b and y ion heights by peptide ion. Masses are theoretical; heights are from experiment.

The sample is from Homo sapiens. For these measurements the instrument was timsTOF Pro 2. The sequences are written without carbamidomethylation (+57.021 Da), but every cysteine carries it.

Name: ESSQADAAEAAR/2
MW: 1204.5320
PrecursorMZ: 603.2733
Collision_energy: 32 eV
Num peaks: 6
517.273 100 y5
588.310 82 y6
703.337 94 y7
760.311 95 b8
774.374 95 y8
902.433 31 y9

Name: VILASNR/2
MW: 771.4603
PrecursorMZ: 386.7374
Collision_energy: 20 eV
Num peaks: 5
376.194 27 y3
397.281 24 b4
447.231 21 y4
560.315 100 y5
673.399 27 y6

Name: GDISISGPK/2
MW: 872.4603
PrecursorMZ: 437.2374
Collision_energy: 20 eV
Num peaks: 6
286.140 100 b3
301.187 76 y3
388.219 73 y4
501.303 86 y5
588.335 88 y6
701.419 70 y7

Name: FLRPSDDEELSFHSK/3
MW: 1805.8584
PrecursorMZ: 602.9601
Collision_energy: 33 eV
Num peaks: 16
371.204 100 y3
416.203 80 b7 2+
417.261 26 b3
480.725 68 b8 2+
518.272 56 y4
545.246 66 b9 2+
605.304 58 y5
716.373 73 b6
718.388 28 y6
773.860 22 y13 2+
830.402 45 y14 2+
831.400 30 b7
847.431 50 y7
960.442 41 b8
1089.485 28 b9
1091.500 9 y9

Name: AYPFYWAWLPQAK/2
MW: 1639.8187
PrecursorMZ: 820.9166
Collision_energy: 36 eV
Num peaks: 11
443.261 100 y4
556.345 94 y5
642.292 28 b5
742.425 75 y6
813.462 63 y7
828.372 66 b6
899.409 63 b7
999.541 38 y8
1162.604 39 y9
1198.572 21 b9
1309.673 44 y10

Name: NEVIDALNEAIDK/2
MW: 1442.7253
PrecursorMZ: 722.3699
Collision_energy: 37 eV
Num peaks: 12
244.093 62 b2
343.161 56 b3
375.224 53 y3
446.261 66 y4
575.304 73 y5
642.309 66 b6
689.346 61 y6
755.393 7 b7
802.430 62 y7
873.468 40 y8
988.495 100 y9
1101.579 23 y10

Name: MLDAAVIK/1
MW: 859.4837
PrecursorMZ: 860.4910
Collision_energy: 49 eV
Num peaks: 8
359.265 50 y3
360.159 50 b3
430.302 7 y4
431.196 100 b4
501.340 18 y5
502.233 38 b5
601.301 42 b6
714.385 59 b7

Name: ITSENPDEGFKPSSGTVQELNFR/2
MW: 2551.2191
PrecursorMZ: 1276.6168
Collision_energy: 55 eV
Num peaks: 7
322.187 84 y2
431.214 100 b4
549.314 71 y4
757.336 57 b7
1334.670 66 y12
1462.765 79 y13
1666.855 37 y15

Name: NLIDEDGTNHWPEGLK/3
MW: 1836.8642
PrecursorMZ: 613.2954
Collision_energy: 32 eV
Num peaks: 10
317.218 48 y3
433.730 64 y7 2+
543.314 36 y5
569.786 46 y10 2+
627.299 61 y11 2+
691.820 53 y12 2+
729.393 54 y6
749.334 100 y13 2+
805.876 63 y14 2+
980.495 33 y8

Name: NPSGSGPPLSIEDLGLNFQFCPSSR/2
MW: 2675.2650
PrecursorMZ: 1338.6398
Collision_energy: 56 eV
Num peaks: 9
443.188 38 b5
446.236 86 y4
606.266 45 y5
694.315 75 b8
807.400 59 b9
881.393 45 y7
1028.462 31 y8
1251.585 15 b13
1312.610 100 y11

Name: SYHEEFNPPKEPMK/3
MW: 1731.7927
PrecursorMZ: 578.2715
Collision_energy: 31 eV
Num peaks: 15
375.206 25 y3
388.162 48 b3
413.728 62 y7 2+
454.183 63 b7 2+
517.204 47 b4
544.284 92 y9 2+
646.247 30 b5
679.804 61 b11 2+
728.331 60 b12 2+
729.396 37 y6
741.856 100 y12 2+
793.315 40 b6
826.449 24 y7
907.358 47 b7
1004.411 49 b8

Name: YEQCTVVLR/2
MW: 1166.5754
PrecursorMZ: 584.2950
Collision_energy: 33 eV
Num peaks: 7
293.113 50 b2
387.271 100 y3
486.340 47 y4
587.388 53 y5
747.418 40 y6
875.477 58 y7
1004.519 37 y8

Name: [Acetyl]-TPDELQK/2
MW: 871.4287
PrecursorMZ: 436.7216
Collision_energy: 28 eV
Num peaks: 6
356.145 73 b3
388.255 63 y3
485.188 62 b4
517.298 100 y4
598.272 60 b5
632.325 65 y5

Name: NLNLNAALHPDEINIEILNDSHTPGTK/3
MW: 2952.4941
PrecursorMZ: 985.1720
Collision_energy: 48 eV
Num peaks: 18
342.177 86 b3
402.235 71 y4
455.261 82 b4
503.282 100 y5
640.341 41 y6
656.331 52 y12 2+
765.389 69 b14 2+
842.400 76 y8
948.471 38 y17 2+
956.443 42 y9
961.521 45 b9
996.997 45 y18 2+
1065.527 63 y19 2+
1069.527 62 y10
1157.587 15 y21 2+
1182.611 36 y11
1193.106 48 y22 2+
1276.641 93 b23 2+